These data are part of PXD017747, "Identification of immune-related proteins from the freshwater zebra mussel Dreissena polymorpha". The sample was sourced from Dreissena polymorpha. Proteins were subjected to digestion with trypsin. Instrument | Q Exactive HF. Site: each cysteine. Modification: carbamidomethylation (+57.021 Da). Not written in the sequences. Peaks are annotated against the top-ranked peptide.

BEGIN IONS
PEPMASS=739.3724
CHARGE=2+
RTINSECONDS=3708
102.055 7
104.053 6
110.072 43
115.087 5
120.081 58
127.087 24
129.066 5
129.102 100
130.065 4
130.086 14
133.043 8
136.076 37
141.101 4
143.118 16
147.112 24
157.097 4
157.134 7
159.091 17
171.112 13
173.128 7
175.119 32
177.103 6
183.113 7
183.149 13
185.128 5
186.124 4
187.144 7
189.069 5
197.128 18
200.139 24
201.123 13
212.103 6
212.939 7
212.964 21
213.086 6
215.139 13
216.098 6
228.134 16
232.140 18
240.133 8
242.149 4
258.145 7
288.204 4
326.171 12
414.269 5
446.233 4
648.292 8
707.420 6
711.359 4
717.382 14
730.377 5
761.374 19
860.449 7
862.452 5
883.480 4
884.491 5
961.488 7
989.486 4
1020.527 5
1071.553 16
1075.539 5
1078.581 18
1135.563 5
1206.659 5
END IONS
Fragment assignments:
y1 +R	175.119
y2 +G	232.140
y4 +VD	446.233
y6 +SD	648.292
y7 +I	761.374
y8 +V	860.449
y9 +T	961.488
y10 +N	1075.539
b2 +MG	189.069
p-H2O(2+)	730.377
imm M	104.053
Proposed peptide: MGITNTVISDVDGR (0.90)
Modified residues: none; Theoretical neutral mass: 1476.7242 Da; Mass error: +4.1 ppm; Explained intensity: 14%; Backbone bonds with an ion: 9 of 13; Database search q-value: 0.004; Precursor neutral mass: 1476.730 Da